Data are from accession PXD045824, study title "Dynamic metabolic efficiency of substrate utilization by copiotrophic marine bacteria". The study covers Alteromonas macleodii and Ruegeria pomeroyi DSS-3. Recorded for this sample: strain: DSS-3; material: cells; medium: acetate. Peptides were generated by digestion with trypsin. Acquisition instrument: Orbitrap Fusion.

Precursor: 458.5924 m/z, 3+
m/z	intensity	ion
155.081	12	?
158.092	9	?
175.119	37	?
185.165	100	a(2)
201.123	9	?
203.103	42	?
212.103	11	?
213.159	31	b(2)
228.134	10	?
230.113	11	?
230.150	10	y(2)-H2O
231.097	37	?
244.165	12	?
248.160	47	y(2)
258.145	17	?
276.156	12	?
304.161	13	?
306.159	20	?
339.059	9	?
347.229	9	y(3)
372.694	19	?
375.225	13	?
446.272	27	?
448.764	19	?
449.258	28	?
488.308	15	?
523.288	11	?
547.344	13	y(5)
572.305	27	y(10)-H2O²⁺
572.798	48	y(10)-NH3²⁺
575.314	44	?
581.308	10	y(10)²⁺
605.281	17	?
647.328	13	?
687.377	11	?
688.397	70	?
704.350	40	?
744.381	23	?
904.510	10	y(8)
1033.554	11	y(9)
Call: LVQENDKSLVTK
Match probability: 99%
Source protein: Tellurite resistance protein (SPO2986, Q5LP64); Position in protein: 251-262; Taxon: Ruegeria pomeroyi; Precursor neutral mass: 1372.755 Da; Order taken from the database: L1-V2, N5-K7, S8-L9, T11-K12